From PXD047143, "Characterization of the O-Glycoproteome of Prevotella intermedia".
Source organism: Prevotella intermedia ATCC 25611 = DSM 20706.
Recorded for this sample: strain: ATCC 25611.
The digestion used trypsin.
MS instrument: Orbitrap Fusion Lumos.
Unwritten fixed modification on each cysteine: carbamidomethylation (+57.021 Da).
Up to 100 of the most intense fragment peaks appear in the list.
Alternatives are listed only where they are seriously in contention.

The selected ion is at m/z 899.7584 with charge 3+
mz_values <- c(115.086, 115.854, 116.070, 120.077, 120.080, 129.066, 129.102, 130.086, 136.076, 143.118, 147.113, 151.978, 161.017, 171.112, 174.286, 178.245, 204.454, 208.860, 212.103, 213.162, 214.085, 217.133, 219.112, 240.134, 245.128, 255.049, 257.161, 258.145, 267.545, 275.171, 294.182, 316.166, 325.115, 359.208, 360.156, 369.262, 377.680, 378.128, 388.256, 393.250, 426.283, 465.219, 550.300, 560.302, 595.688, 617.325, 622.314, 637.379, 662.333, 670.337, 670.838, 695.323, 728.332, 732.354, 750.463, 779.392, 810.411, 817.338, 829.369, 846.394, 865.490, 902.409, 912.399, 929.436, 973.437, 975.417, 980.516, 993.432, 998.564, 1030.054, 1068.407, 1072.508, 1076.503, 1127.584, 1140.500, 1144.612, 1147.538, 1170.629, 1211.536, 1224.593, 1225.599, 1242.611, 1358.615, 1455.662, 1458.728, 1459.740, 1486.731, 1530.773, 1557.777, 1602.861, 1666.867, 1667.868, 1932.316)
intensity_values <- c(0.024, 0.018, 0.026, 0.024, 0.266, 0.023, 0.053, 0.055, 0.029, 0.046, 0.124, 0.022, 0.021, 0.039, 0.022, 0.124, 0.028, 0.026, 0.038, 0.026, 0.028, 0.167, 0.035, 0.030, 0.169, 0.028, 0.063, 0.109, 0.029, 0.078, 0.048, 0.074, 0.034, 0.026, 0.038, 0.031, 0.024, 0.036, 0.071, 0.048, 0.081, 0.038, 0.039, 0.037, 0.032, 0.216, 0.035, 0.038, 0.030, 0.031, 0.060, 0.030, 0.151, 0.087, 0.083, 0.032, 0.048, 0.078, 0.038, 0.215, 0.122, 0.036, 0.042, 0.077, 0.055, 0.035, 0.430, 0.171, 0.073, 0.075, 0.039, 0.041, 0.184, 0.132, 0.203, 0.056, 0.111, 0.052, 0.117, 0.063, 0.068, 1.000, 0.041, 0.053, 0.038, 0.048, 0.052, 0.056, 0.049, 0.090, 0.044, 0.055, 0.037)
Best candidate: GLVRPNIDDFDPFAFM(+15.99)NDGGDIQK (0.99)
Chemical formula: C119H177N31O39S
Theoretical neutral mass: 2696.2541 Da
Mass error: -0.3 ppm
Bonds covered: 19 of 23
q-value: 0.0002
Peptide ends: one end was not made by the enzyme
Marked peaks: immonium F = 120.08, y1-H2O+ = 129.10, y1-NH3+ = 130.09, a2+ = 143.12, y1+ = 147.11, b2+ = 171.11, internal-PN = 212.10, internal-LV = 213.16, internal-PF-CO = 217.13, internal-FA = 219.11, internal-PF = 245.13, y2-H2O+ = 257.16, y2-NH3+ = 258.15, y2+ = 275.17, internal-PFA = 316.17, internal-FDP = 360.16, internal-LVR = 369.26, internal-DDF = 378.13, y3+ = 388.26, b4+ = 426.28, y5+ = 560.30, y6+ = 617.33, b6+ = 637.38, b12++ = 670.34, y13++ = 728.33, y7+ = 732.35, b7+ = 750.46, b14++ = 779.39, y8-NH3+ = 829.37, y8+ = 846.39, b8+ = 865.49, y9-CH4SO+ = 929.44, y9-H2O+ = 975.42, b9+ = 980.52, y9+ = 993.43, y10-CH4SO+ = 1076.50, b10+ = 1127.58, y10+ = 1140.50, y11-CH4SO+ = 1147.54, y11+ = 1211.54, b11-H2O+ = 1224.59, b11-H2O+ 13C = 1225.60, b11+ = 1242.61, y12+ = 1358.62, y13+ = 1455.66, b13+ = 1486.73, b14+ = 1557.78